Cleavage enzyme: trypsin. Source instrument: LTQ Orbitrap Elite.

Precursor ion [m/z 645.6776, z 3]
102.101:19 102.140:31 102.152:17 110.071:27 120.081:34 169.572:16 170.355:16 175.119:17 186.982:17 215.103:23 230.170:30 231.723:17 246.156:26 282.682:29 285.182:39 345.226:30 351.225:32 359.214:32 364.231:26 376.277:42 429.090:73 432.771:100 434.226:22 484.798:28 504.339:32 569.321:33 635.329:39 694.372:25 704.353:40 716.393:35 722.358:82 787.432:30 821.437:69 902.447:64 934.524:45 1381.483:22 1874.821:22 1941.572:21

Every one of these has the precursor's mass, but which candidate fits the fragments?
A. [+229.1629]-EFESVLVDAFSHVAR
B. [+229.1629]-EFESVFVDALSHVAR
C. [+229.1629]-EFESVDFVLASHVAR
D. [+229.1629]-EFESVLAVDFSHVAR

A.

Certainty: 99%
Matched peaks:
mz,ion
110.071,imm(H)
120.081,imm(F)
175.119,y1+
215.103,int. VD
230.170,intact tag
246.156,y2+
345.226,y3+
359.214,b1+
569.321,y5+
635.329,b3+
704.353,b4-H2O+
716.393,y6+
722.358,b4+
787.432,y7+
821.437,b5+
902.447,y8+
934.524,b6+